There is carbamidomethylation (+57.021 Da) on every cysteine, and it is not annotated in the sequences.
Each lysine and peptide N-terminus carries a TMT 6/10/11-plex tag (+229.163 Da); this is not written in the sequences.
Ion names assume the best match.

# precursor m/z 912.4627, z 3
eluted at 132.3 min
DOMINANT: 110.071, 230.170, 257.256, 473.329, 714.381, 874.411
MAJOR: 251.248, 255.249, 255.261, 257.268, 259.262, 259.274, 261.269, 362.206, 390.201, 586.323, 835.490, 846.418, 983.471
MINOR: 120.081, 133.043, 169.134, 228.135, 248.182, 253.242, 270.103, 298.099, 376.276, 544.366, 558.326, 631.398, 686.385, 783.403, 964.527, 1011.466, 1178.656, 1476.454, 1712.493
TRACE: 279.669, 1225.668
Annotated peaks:
mz,ion
376.276,y1 +K
473.329,y2 +P
544.366,y3 +A
631.398,y4 +S
835.490,y6 +GF
964.527,y7 +E
1178.656,y9 +TL
390.201,b1 +C
586.323,b3 +PV
714.381,b4 +Q
874.411,b5 +C
1011.466,b6 +H
362.206,a1
558.326,a3
686.385,a4
846.418,a5
983.471,a6
228.135,int. VQ
270.103,int. CH-CO
298.099,int. CH
110.071,imm. H
120.081,imm. F
133.043,imm. C(cam)
230.170,intact tag
Best match: CPVQCHFGNLDTLEGFSAPK
ID confidence: 99%
Competing matches: -
PTMs: only the fixed ones
Chemical formula: C115[13C]8H189N29[15N]2O35S2
Mass error: +1.8 ppm
Share of listed intensity explained: 65%
Backbone bonds with an ion: 12 of 19
Order taken from the database: P2-V3, F7-D11, T12-L13, G15-F16

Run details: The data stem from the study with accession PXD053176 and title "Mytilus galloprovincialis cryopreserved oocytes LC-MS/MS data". The sample was taken from Mytilus galloprovincialis. Protein extraction, acetone precipitation, TCEP reduction, iodoacetamide alkylation, trypsin digestion, TMT10plex labelling, multiplexing and pre-fractionation into 8 fractions; LC-ESI-MS/MS on an LTQ Orbitrap Elite. Sample conditions: material: oocytes; multiplexed conditions: seawater control, DMSO 1.5 M, ethylene glycol 1.5 M, each cryoprotectant with flash freezing or monitored slow freezing; fraction: 6. Peptides were generated by digestion with trypsin. The spectra were recorded on LTQ Orbitrap Elite.